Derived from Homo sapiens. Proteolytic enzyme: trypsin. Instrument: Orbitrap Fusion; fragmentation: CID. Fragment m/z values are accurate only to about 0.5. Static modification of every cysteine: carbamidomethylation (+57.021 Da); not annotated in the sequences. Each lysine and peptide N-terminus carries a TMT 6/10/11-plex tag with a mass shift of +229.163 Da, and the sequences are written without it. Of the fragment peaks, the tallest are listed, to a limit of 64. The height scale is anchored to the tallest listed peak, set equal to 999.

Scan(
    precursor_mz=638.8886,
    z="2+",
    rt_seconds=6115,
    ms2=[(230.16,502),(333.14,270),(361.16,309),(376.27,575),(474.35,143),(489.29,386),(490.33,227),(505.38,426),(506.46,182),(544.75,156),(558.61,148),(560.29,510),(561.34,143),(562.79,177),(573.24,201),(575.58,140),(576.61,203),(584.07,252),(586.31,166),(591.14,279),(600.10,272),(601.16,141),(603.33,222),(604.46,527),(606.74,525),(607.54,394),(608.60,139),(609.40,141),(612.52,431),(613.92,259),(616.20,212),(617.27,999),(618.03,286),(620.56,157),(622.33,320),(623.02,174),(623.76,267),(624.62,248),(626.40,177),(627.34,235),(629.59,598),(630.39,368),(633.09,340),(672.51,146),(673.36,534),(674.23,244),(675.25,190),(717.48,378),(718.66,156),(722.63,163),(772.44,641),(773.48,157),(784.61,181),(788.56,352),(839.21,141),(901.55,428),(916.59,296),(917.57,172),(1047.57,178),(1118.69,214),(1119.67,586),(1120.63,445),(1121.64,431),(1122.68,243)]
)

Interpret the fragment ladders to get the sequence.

With m/z 638.8886 and charge 2+, the precursor has a neutral mass of 1275.763 Da.

y series, C-terminal end first, starting from the mass of water plus a proton (19.018):
y1 376.27: +357.25 = K(+229.16)
y2 505.38: +129.11 = E
y3 604.46: +99.08 = V
y4 717.48: +113.02 = L/I
y5 788.56: +71.08 = A
y6 916.59: +128.03 = Q
Beyond the last y ion, up to the whole peptide (MH+): 360.18 = M with the terminal +229.16

b series (read from the N-terminus; start 1.007, a proton):
b1 361.16: +360.15 = M with the terminal +229.16
b2 489.29: +128.13 = Q
b3 560.29: +71.00 = A
b4 673.36: +113.07 = L/I
b5 772.44: +99.08 = V
b6 901.55: +129.11 = E
(MH+ - H2O) less the final b ion: 357.21 = K(+229.16)

Match = MQALVEK, mass (calc.) = 1275.763 Da. The ladders do not distinguish L from I.

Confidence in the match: 99%
Fragment assignments:
| m/z | ion |
|---|---|
| 333.14 | a1 |
| 361.16 | b1 |
| 376.27 | y1 |
| 489.29 | b2 |
| 505.38 | y2 |
| 506.46 | y2+i |
| 560.29 | b3 |
| 561.34 | b3+i |
| 604.46 | y3 |
| 629.59 | parent-H2O²⁺ |
| 673.36 | b4 |
| 674.23 | b4+i |
| 717.48 | y4 |
| 718.66 | y4+i |
| 772.44 | b5 |
| 773.48 | b5+i |
| 788.56 | y5 |
| 901.55 | b6 |
| 916.59 | y6 |
| 917.57 | y6+i |